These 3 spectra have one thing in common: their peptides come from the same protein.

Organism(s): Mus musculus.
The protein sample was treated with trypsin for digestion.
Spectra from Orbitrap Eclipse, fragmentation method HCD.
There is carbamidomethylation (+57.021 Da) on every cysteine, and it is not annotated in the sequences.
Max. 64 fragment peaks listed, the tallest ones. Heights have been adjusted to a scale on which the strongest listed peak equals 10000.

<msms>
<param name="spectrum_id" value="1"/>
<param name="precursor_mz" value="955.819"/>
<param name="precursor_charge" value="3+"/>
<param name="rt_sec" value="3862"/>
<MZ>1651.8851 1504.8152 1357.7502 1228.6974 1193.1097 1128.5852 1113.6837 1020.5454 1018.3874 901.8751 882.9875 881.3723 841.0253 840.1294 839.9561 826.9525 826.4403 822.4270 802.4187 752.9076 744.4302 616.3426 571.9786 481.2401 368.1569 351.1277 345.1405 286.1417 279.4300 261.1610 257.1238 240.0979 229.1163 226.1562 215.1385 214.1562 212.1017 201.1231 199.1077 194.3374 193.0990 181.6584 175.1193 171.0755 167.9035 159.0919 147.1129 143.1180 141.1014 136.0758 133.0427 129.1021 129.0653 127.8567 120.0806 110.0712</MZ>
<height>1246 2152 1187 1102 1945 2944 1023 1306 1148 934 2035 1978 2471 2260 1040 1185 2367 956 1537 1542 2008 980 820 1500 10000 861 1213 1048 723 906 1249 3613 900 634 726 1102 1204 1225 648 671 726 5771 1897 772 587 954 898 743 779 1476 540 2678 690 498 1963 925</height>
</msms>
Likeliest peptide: [Gln->pyro-Glu]-QQQLESEQFLFFEDQLKKQELAR 99%
Marked peaks: 120.08 immonium F; 175.12 y1; 212.10 a2; 240.10 b2; 257.12 int QQ; 261.16 int FL; 345.14 int SEQ; 351.13 b3-NH3; 368.16 b3; 481.24 b4; 616.34 y5; 744.43 y6; 752.91 y12²⁺; 826.44 y13²⁺; 882.99 y14²⁺; 1020.55 y16²⁺; 1113.68 y9; 1128.59 y18²⁺; 1193.11 y19²⁺; 1228.70 y10; 1357.75 y11; 1504.82 y12; 1651.89 y13

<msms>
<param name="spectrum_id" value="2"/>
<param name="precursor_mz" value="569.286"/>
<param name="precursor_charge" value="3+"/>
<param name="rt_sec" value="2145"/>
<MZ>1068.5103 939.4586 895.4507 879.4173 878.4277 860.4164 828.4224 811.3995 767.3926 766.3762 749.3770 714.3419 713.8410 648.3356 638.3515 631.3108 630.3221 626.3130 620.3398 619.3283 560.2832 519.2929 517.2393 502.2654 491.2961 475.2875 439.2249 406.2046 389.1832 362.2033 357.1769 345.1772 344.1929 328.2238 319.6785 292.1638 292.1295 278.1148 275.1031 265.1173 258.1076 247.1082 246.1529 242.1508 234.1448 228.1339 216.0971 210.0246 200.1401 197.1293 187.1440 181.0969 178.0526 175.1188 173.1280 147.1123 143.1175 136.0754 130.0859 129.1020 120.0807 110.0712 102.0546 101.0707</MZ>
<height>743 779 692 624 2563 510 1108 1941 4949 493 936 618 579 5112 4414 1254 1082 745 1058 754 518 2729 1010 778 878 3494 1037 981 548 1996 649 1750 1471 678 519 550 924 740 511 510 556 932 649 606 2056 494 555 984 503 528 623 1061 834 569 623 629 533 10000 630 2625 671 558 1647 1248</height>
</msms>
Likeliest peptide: KYNIEYQEYLQSK 99%
Marked peaks: 101.07 immonium Q; 102.05 immonium E; 129.10 y1-H2O; 130.09 y1-NH3; 136.08 immonium Y; 147.11 y1; 200.14 int NI-CO; 216.10 int QS; 228.13 int NI; 234.14 y2; 242.15 int LQ; 258.11 int QE; 278.11 int YN; 292.13 int YQ; 292.16 b2; 319.68 y5²⁺; 344.19 y3-H2O; 345.18 y3-NH3; 357.18 int NIE; 362.20 y3; 389.18 b3-NH3; 406.20 b3; 439.22 y7-H2O²⁺; 475.29 y4; 491.30 a4; 502.27 b4-NH3; 519.29 b4; 620.34 y5-H2O; 630.32 b5-H2O; 631.31 b5-NH3; 638.35 y5; 648.34 b5; 749.38 y6-H2O; 767.39 y6; 811.40 b6; 878.43 y7-NH3; 895.45 y7; 939.46 b7

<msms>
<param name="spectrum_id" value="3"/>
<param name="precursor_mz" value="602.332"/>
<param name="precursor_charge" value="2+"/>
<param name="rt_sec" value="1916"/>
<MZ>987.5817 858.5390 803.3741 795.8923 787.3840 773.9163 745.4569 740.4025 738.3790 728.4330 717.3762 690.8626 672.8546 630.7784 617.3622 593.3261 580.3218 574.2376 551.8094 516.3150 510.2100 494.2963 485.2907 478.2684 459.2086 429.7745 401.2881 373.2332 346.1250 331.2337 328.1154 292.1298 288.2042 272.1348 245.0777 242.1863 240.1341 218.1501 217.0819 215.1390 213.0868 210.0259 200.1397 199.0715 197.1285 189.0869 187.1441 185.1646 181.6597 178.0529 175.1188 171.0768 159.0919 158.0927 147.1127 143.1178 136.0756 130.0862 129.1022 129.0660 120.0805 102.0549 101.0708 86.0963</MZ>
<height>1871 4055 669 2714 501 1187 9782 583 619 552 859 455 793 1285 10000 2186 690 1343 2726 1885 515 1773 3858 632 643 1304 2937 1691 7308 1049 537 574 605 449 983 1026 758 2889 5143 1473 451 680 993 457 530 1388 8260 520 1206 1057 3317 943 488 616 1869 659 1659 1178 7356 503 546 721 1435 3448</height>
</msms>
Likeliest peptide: TDELKTDLLR 99%
Marked peaks: 86.10 immonium L/I; 102.05 immonium E; 158.09 y1-NH3; 175.12 y1; 189.09 a2; 199.07 b2-H2O; 217.08 b2; 242.19 int LK; 245.08 int DE; 288.20 y2; 328.12 b3-H2O; 346.13 b3; 373.23 y6²⁺; 401.29 y3; 429.77 y7²⁺; 459.21 b4; 485.29 y8-H2O²⁺; 494.30 y8²⁺; 516.32 y4; 551.81 y9²⁺; 593.33 prec-H2O²⁺; 617.36 y5; 728.43 y6-NH3; 745.46 y6; 803.37 b7; 858.54 y7; 987.58 y8

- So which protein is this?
  AMSH-like protease (Stambpl1, Q76N33).

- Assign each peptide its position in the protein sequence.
  TDELKTDLLR (118-127), KYNIEYQEYLQSK (128-140), QQQLESEQFLFFEDQLKKQELAR (169-191).

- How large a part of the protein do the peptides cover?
  46 of 436 residues, which is 11%.